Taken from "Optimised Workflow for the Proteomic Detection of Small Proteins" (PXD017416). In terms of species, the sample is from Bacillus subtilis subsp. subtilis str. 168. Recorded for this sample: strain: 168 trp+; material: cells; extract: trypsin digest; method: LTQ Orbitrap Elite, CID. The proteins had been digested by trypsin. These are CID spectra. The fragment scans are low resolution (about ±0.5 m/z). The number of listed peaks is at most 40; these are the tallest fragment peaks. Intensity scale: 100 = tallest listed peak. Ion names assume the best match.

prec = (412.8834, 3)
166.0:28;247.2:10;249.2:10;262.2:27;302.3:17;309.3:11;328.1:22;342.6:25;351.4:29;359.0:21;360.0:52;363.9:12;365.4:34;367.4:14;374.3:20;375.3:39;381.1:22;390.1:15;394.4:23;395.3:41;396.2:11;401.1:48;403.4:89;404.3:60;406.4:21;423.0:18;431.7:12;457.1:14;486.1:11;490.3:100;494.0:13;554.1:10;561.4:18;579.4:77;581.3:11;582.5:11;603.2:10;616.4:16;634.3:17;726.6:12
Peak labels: 262.2 (y2 +SR) | 375.3 (y3 +I) | 490.3 (y4 +D) | 302.3 (y5^2+ +I) | 634.3 (b6) | 374.3 (b7^2+ +I) | 431.7 (b8^2+ +D) | 365.4 (b7-H2O^2+)
Match: EGHVPNIDISR
Conf.: confident, 99%
Close rivals: none
Chemical formula: C52H85N17O18 | Theoretical neutral mass: 1235.6258 Da | Error: +2.0 ppm | Explained intensity: 25% | Backbone bonds with an ion: 4 of 10 | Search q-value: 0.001 | Protein match: Plipastatin synthase subunit A (ppsA, P39845) | Organism: Bacillus subtilis | Residues the ladder does not order: E1-N6, S10-R11